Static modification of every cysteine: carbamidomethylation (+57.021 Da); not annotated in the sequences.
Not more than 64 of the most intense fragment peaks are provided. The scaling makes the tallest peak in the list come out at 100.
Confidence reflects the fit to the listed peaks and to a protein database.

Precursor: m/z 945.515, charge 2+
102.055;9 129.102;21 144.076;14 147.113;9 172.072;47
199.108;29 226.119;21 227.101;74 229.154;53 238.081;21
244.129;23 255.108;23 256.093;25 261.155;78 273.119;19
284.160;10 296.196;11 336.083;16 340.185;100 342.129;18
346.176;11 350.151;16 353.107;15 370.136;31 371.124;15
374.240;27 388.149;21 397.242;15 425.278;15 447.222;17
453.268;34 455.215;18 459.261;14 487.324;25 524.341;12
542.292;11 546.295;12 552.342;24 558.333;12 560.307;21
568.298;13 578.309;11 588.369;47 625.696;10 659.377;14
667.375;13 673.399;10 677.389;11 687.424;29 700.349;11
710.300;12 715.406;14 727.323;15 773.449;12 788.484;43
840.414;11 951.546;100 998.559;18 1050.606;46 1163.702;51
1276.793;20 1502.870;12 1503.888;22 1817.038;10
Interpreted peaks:
| m/z | ion |
|---|---|
| 102.06 | imm. E |
| 129.10 | y1-H2O |
| 144.08 | a2 |
| 147.11 | y1 |
| 172.07 | b2 |
| 199.11 | internal-PE-CO |
| 227.10 | internal-PE |
| 244.13 | y2-NH3 |
| 255.11 | b3-H2O |
| 256.09 | b3-NH3 |
| 261.16 | y2 |
| 273.12 | b3 |
| 340.19 | internal-PEL |
| 342.13 | internal-DPE |
| 370.14 | b4-H2O |
| 371.12 | b4-NH3 |
| 374.24 | y3 |
| 388.15 | b4 |
| 453.27 | internal-PELL |
| 455.22 | internal-DPEL |
| 487.32 | y4 |
| 552.34 | internal-PELLV |
| 588.37 | y5 |
| 710.30 | b7-NH3 |
| 727.32 | b7 |
| 788.48 | y7 |
| 840.41 | b8 |
| 951.55 | y8 |
| 1050.61 | y9 |
| 1163.70 | y10 |
| 1276.79 | y11 |
| 1502.87 | y13 |
Candidate: NGTDPELLVYTVTLINK (confident, 99%)
Mods: none | Formula: C85H140N20O28 | Calculated mass: 1889.0146 Da | Bond coverage: 13 of 16

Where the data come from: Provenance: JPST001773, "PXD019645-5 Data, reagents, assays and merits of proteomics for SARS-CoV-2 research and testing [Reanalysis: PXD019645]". Enzymatic digestion was performed using trypsin. Acquisition was done on Orbitrap Fusion Lumos.